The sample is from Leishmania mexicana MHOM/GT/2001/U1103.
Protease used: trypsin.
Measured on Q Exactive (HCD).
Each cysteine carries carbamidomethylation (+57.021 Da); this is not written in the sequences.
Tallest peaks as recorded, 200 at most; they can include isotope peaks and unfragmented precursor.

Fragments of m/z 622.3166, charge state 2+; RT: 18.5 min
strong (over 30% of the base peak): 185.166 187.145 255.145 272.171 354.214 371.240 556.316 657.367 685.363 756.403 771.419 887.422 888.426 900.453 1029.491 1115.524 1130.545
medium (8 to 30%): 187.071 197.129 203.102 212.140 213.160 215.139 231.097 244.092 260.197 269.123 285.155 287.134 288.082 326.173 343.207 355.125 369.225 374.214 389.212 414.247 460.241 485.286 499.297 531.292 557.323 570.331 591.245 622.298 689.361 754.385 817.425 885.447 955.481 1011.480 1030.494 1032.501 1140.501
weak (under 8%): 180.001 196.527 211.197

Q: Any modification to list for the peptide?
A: No, nothing to report.

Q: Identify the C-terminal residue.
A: Arginine, written R.

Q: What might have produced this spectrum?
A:
  LTEENSAQPVR, 99%

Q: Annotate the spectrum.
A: 187.145 [a2], 197.129 [b2-H2O], 203.102 [int TE-CO], 215.139 [b2], 231.097 [int TE], 269.123 [int SAQ-H2O], 287.134 [int SAQ], 326.173 [b3-H2O], 354.214 [y3-NH3], 371.240 [y3], 499.297 [y4], 570.331 [y5], 657.367 [y6], 754.385 [y7-NH3], 771.419 [y7], 900.453 [y8], 1011.480 [y9-H2O], 1029.491 [y9], 1030.494 [y9 isotope], 1130.545 [y10]
Probably co-isolated: ADGDEAEAAAAPR, charge 2, m/z 622.28; its peaks: 187.071 [b2], 244.092 [b3], 272.171 [y2], 343.207 [y3], 414.247 [y4], 485.286 [y5], 556.316 [y6], 685.363 [y7], 756.403 [y8], 885.447 [y9]